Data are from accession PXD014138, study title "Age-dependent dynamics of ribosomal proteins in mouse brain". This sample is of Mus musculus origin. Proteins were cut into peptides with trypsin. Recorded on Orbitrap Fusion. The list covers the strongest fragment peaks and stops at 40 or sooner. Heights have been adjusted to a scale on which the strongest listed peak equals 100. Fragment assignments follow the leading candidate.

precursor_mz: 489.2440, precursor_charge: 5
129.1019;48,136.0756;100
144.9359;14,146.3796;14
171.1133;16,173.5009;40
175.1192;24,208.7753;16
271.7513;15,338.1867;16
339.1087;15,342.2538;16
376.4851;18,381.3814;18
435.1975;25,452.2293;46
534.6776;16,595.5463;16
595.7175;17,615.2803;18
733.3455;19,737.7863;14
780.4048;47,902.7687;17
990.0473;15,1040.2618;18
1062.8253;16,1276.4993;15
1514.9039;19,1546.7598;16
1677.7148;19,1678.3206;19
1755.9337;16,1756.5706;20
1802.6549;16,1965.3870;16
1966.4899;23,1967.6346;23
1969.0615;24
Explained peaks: 175.1192 y1 +R, 338.1867 y2 +Y, 452.2293 y3 +N, 615.2803 y4 +Y, 733.3455 b7, 435.1975 y3-NH3, 136.0756 imm Y
Best candidate: KTEEGTSKPLKHESTSSYNYR [fairly confident]
Bond coverage: 5 of 20
Source protein: Inositol 1,4,5-trisphosphate-gated calcium channel ITPR1 (Itpr1, P11881)
Neutral mass: 2441.184 Da
Stretches of unproven order: K1-S7, K8-S17